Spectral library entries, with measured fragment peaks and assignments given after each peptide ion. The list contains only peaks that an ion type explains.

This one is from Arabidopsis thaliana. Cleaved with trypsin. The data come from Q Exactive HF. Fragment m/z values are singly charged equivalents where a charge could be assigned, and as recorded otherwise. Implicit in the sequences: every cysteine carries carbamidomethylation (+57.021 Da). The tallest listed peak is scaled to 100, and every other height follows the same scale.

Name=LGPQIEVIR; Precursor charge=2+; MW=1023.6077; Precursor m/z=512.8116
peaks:
72.0814;17 imm(V)
86.0970;37 imm(L/I)
101.0715;8 imm(Q)
127.0865;4 internal GP-CO
143.1178;3 a2
155.0819;4 internal GP
171.1128;9 b2
175.1190;11 y1
198.1237;4 internal PQ-CO
226.1186;17 internal PQ
283.1405;6 internal GPQ
288.2028;4 y2
339.2025;2 internal PQI
368.2290;2 a4
379.2362;2 y6 2+
387.2703;6 y3
396.2227;4 b4
516.3138;20 y4
629.3988;30 y5
739.4457;4 y6-H2O
740.4328;5 y6-NH3
757.4570;14 y6
837.4806;13 y7-NH3
854.5092;100 y7
894.5048;4 y8-NH3
911.5298;29 y8
1024.6198;13 prec
$$$$
Confidence: 0.99

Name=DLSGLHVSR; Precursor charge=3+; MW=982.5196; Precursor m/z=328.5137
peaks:
72.0814;13 imm(V)
86.0969;38 imm(L/I)
88.0398;6 a1
110.0715;11 imm(H)
145.0612;2 internal SG
175.1190;8 y1
201.1233;100 a2
229.1183;12 b2
237.1339;1 internal HV
249.6425;38 y4 2+
262.1506;8 y2
361.2192;21 y3
395.2036;4 internal SGLH
498.2781;21 y4
611.3619;11 y5
668.3824;15 y6
737.4060;5 y7-H2O
755.4152;62 y7
$$$$
Confidence: 0.99

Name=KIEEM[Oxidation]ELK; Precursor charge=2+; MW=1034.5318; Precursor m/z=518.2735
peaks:
84.0812;10 imm(K-NH3)
86.0969;8 imm(L/I)
101.1077;2 a1
129.1023;7 y1-H2O
130.0861;2 y1-NH3
147.1126;4 y1
260.1962;1 y2
776.3541;1 b6
794.3613;3 y6
889.4333;3 b7
907.4439;25 y7
1035.5388;100 prec
$$$$
Confidence: 0.95